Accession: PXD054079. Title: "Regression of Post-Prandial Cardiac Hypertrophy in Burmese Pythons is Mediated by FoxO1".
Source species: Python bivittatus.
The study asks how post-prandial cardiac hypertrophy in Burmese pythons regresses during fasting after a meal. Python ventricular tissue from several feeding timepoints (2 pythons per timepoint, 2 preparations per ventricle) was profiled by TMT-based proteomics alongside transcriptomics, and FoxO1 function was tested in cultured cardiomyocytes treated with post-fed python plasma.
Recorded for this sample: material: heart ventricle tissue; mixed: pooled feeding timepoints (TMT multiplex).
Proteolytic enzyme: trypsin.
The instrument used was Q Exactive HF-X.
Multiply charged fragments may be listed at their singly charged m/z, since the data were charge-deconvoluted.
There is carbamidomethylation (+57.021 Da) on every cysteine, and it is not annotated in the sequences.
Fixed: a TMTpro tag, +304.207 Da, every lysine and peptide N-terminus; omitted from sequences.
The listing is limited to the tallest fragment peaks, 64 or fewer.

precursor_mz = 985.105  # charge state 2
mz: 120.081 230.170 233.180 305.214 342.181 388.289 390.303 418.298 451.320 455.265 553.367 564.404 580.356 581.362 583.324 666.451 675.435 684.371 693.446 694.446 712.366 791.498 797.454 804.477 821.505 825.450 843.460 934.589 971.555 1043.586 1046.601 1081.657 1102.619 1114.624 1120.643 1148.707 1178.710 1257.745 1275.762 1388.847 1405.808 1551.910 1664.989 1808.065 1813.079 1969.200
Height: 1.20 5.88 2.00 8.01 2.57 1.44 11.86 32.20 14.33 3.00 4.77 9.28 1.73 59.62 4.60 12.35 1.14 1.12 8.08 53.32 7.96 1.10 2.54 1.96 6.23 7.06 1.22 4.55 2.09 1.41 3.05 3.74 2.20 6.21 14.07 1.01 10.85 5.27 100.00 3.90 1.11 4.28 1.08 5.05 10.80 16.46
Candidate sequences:
#1 IYIPPFLQELK (0.99)
Chemical formula: C84[13C]14H155N15[15N]4O22; Calculated mass: 1968.1945 Da; Matched intensity: 85%; Bonds covered: 10 of 10; Protein: Muscular LMNA-interacting protein isoform X1 (MLIP, A0A9F3QTV9)
Ion assignments: 120.081 (imm. F) | 305.214 (whole tag) | 342.181 (PPF internal) | 390.303 (a1) | 418.298 (b1) | 451.320 (y1) | 455.265 (IPPF internal) | 553.367 (a2) | 564.404 (y2) | 581.362 (b2) | 583.324 (PPFLQ internal) | 666.451 (a3) | 675.435 (y3-H2O) | 693.446 (y3) | 694.446 (b3) | 712.366 (PPFLQE internal) | 791.498 (b4) | 804.477 (y4-NH3) | 821.505 (y4) | 934.589 (y5) | 1081.657 (y6) | 1148.707 (b7) | 1178.710 (y7) | 1257.745 (y8-H2O) | 1275.762 (y8) | 1388.847 (y9) | 1405.808 (b9) | 1551.910 (y10) | 1969.200 (prec)